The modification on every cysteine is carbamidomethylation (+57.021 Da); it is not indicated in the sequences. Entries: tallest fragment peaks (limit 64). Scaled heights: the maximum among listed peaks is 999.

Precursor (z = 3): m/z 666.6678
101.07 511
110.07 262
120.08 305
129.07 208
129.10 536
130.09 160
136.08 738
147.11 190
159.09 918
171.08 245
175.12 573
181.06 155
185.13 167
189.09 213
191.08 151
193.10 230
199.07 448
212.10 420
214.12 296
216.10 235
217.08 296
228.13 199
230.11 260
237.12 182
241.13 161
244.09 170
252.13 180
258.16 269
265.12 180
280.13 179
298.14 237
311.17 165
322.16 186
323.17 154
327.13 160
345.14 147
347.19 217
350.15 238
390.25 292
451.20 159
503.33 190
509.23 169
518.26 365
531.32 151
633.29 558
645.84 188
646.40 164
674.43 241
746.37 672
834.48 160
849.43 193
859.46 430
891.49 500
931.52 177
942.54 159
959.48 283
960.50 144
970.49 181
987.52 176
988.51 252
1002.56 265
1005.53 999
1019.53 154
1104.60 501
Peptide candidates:
- ESVQTYWVNGSTE[Methyl]ISKR - highly likely
Modifications: methylation on E13; Elemental formula: C87H136N24O30; Intensity explained: 41%; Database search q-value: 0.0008; Observed mass: 1996.982 Da
Interpreted peaks:
| m/z | ion |
|---|---|
| 175.12 | y1 |
| 390.25 | y3 |
| 503.33 | y4 |
| 646.40 | y5 |
| 834.48 | y7 |
| 891.49 | y8 |
| 1005.53 | y9 |
| 1104.60 | y10 |
| 645.84 | y11 2+ |
| 217.08 | b2 |
| 987.52 | y9-H2O |
| 988.51 | y9-NH3 |
| 199.07 | b2-H2O |
| 298.14 | b3-H2O |
| 189.09 | a2 |
| 451.20 | TYW internal |
| 101.07 | Imm-Q |
| 136.08 | Imm-Y |
| 159.09 | Imm-W |

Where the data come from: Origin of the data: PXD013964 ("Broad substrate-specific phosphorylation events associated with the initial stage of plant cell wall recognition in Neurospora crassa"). The sample was obtained from Neurospora crassa. Proteins were cut into peptides with trypsin. Spectrometer: Q Exactive.